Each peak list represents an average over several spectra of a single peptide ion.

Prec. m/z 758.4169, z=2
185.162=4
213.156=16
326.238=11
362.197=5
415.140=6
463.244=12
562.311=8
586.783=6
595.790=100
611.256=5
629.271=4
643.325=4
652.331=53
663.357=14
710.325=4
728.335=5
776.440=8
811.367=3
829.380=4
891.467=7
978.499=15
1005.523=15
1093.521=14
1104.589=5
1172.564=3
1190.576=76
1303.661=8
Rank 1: VLLPDSDLTVTSQK - secure
Calculated monoisotopic mass: 1514.8192 Da | Stretches of unproven order: V1-L2, S12-K14
Annotated peaks: 595.790 (y(11) 2+), 1190.576 (y(11)), 652.331 (y(12) 2+), 213.156 (b(2)), 978.499 (y(9)), 663.357 (y(6)), 1093.521 (y(10)), 463.244 (y(4)), 326.238 (b(3)), 776.440 (y(7)), 562.311 (y(5)), 1303.661 (y(12)), 891.467 (y(8)), 586.783 (y(11)-H2O 2+), 415.140 (int PDSD), 362.197 (y(3)), 643.325 (y(12)-H2O 2+), 629.271 (int PDSDLT), 185.162 (a(2)), 1172.564 (y(11)-H2O)

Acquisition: The sample under study is from Zea mays. The experiment used CID for fragmentation.